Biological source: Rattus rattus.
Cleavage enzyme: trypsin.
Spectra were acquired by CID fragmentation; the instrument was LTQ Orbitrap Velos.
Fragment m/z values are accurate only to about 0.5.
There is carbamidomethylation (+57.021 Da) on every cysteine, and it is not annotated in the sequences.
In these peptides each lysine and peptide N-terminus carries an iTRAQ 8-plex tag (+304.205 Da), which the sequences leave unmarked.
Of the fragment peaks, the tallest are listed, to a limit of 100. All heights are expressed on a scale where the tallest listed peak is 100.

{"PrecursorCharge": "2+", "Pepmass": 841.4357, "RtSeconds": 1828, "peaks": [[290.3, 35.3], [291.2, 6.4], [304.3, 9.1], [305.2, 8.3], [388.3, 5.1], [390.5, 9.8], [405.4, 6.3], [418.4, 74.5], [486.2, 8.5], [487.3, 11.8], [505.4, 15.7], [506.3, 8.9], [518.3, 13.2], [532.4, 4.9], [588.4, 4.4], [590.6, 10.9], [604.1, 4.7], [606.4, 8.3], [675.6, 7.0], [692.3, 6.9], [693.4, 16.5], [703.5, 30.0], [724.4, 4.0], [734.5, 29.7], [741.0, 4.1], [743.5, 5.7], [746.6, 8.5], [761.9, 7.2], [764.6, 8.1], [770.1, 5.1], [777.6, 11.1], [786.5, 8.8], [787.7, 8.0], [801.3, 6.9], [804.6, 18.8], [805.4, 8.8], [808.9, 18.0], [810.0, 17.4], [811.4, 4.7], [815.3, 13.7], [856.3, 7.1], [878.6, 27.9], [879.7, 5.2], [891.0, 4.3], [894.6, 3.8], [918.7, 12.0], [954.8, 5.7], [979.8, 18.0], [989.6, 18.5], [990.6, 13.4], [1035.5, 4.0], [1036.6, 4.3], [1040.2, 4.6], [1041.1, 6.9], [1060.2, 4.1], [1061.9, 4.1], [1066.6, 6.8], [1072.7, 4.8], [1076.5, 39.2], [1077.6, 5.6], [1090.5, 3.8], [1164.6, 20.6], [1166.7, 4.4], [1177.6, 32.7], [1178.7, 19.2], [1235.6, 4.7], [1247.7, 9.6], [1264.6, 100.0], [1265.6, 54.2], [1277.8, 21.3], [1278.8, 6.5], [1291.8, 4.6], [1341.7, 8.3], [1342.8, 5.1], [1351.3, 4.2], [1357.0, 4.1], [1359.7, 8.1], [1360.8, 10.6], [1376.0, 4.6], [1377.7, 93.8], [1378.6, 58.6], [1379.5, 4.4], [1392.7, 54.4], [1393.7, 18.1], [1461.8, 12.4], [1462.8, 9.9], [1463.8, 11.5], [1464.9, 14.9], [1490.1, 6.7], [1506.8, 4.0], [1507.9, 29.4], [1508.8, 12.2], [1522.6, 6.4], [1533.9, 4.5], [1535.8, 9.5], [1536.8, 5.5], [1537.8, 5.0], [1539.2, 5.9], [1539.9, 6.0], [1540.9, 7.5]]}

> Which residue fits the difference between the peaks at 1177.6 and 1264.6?
The step is 87.0; serine (S) has residue mass 87.0 and matches it.

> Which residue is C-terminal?
Arginine, i.e. R.

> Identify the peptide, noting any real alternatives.
LSTSANTGQIDDR (prob. 99%)

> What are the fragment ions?
290.3  y2
388.3  y3-NH3
390.5  a1
405.4  y3
418.4  b1
487.3  b2-H2O
505.4  b2
518.3  y4
588.4  b3-H2O
606.4  b3
675.6  b4-H2O
693.4  b4
703.5  y6
746.6  b5-H2O
764.6  b5
786.5  y7-H2O
804.6  y7
805.4  y7 isotope
878.6  b6
879.7  b6 isotope
918.7  y8
979.8  b7
989.6  y9
990.6  y9 isotope
1036.6  b8
1076.5  y10
1077.6  y10 isotope
1164.6  b9
1177.6  y11
1178.7  y11 isotope
1247.7  y12-NH3
1264.6  y12
1265.6  y12 isotope
1277.8  b10
1278.8  b10 isotope
1392.7  b11
1393.7  b11 isotope
1507.9  b12
1508.8  b12 isotope

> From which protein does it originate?
Solute carrier family 41 member 3 (Slc41a3, Q3SWT5, Rattus norvegicus), residues 98 to 110.

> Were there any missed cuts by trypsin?
The peptide contains none.